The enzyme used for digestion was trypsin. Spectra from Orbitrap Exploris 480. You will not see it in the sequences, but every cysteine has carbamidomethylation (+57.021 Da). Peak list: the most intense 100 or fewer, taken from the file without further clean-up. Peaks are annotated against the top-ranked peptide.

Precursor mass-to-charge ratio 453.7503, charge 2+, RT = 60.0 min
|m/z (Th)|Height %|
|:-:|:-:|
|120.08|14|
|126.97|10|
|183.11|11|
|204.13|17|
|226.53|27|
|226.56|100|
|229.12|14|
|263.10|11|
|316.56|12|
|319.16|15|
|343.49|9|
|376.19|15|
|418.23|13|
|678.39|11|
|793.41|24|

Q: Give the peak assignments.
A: y2 +GK at 204.13, y3 +D at 319.16, y4 +V at 418.23, y6 +FL at 678.39, y7 +D at 793.41, b2 +ID at 229.12, b3 +F at 376.19, int. DF at 263.10, immonium F at 120.08

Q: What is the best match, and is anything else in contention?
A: IDFLVDGK
Confidence in the match: 99%